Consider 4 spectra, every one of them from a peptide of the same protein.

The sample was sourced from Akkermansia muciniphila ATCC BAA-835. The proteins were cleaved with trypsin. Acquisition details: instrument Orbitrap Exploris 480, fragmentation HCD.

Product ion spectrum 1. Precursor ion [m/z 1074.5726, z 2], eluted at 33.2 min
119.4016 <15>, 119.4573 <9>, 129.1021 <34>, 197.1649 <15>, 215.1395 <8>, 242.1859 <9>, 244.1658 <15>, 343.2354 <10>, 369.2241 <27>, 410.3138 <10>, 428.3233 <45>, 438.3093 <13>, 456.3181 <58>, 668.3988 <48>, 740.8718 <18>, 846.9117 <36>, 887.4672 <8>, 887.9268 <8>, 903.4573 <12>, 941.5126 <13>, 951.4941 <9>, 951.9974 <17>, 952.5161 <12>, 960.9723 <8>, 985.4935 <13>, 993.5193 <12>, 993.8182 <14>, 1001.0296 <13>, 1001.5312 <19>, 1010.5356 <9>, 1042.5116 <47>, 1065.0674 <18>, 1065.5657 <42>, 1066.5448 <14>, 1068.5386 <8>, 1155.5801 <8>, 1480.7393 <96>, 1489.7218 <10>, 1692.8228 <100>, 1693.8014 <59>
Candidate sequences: {"KITIPDPNNIGPMTTWPPR": "99%"}
Ions assigned:
ion	m/z
int(IT)	215.1395
b2	242.1859
b3	343.2354
y3	369.2241
a4	428.3233
b4-H2O	438.3093
b4	456.3181
b6	668.3988
y13(2+)	740.8718
y15(2+)	846.9117
y16(2+)	903.4573
y8	985.4935
y9	1042.5116
precursor-H2O(2+)	1065.5657
y13	1480.7393
y15	1692.8228

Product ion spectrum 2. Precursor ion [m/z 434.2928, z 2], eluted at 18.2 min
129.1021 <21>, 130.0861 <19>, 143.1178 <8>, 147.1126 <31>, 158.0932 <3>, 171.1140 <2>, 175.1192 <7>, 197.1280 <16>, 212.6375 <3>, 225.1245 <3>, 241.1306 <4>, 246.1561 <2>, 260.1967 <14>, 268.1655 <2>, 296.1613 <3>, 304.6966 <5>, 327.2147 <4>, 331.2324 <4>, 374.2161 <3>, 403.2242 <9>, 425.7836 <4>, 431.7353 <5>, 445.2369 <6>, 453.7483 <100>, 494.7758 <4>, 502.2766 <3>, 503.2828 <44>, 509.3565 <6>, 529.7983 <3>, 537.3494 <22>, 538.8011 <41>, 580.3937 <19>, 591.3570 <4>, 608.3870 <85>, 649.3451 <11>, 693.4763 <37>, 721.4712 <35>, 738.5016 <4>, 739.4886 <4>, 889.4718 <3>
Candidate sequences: {"RIGPLALK": "99%"}
Ions assigned:
ion	m/z
y1-H2O	129.1021
y1-NH3	130.0861
y1	147.1126
b4(2+)	212.6375
y2	260.1967
int(IGP)	268.1655
b6(2+)	304.6966
b3	327.2147
y3	331.2324
a5	509.3565
b5	537.3494
a6	580.3937
b6-NH3	591.3570
b6	608.3870
a7	693.4763
b7	721.4712

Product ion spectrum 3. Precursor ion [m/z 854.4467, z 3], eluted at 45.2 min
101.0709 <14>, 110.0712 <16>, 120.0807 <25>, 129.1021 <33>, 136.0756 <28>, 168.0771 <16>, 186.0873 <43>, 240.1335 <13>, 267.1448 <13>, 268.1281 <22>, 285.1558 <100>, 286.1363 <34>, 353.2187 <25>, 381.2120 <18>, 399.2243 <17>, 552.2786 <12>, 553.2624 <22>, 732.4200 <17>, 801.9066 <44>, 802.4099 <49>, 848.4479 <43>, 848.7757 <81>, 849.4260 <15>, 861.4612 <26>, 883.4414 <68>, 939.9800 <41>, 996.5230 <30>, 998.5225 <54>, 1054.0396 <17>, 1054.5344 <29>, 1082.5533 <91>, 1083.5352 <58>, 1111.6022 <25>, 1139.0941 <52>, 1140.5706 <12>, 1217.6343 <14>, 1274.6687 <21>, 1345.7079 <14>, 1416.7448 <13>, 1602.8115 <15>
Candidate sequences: {"QGVIGDLLYGEAAYIHELRGQMK": "99%"}
Ions assigned:
ion	m/z
a1	101.0709
immonium H	110.0712
y1-H2O	129.1021
immonium Y	136.0756
b2-H2O	168.0771
b2	186.0873
b3-H2O	267.1448
b3-NH3	268.1281
b3	285.1558
b4-NH3	381.2120
int(IGDL)	399.2243
b6-H2O	552.2786
b6-NH3	553.2624
y6	732.4200
y14(2+)	801.9066
y14(2+) M+1	802.4099
precursor-H2O(3+)	848.4479
precursor-NH3(3+)	848.7757
y7	861.4612
y15(2+)	883.4414
y16(2+)	939.9800
y17(2+)	996.5230
y8	998.5225
y18(2+)	1054.0396
y18(2+) M+1	1054.5344
y19(2+)	1082.5533
y9	1111.6022
y20(2+)	1139.0941
y10	1274.6687
y11	1345.7079
y12	1416.7448
y14	1602.8115

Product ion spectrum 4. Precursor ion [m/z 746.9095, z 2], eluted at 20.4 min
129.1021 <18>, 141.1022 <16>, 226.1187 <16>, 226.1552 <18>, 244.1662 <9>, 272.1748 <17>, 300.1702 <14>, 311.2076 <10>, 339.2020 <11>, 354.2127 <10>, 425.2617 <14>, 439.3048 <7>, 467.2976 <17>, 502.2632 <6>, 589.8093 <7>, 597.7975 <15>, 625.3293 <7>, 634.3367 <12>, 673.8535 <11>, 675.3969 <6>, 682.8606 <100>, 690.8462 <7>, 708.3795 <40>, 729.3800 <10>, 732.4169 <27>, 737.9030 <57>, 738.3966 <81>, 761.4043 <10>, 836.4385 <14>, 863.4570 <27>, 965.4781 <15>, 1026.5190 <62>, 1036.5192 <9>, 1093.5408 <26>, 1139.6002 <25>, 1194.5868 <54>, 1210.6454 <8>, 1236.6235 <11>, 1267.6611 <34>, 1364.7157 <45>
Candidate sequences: {"KPGAIYMGGFRAPK": "99%"}
Ions assigned:
ion	m/z
y1-H2O	129.1021
int(PGA)	226.1187
b2	226.1552
y2	244.1662
int(PGAI)	339.2020
b4	354.2127
a5	439.3048
b5	467.2976
int(PGAIY)	502.2632
b11(2+)	589.8093
b12(2+)	625.3293
y12(2+)	634.3367
b13(2+)	673.8535
y6	675.3969
y13(2+)	682.8606
y7	732.4169
precursor-H2O(2+)	737.9030
precursor-NH3(2+)	738.3966
b7	761.4043
y8	863.4570
y9	1026.5190
y10	1139.6002
y11	1210.6454
y12	1267.6611
y13	1364.7157
Probable second peptide in the scan: LWTGAEQPADHLR (2+, m/z 747.37): b2 300.1702, y3 425.2617, y6 708.3795, y7 836.4385, y8 965.4781, y9 1036.5192, y10 1093.5408, y11 1194.5868

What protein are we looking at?
Glycosyl hydrolase family 109 protein 1 (Amuc_0017, B2UL75).

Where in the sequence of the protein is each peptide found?
KITIPDPNNIGPMTTWPPR (39-57), KPGAIYMGGFRAPK (58-71), QGVIGDLLYGEAAYIHELRGQMK (220-242), RIGPLALK (401-408).

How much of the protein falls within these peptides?
Sequence coverage is 13% (64 of 481 residues).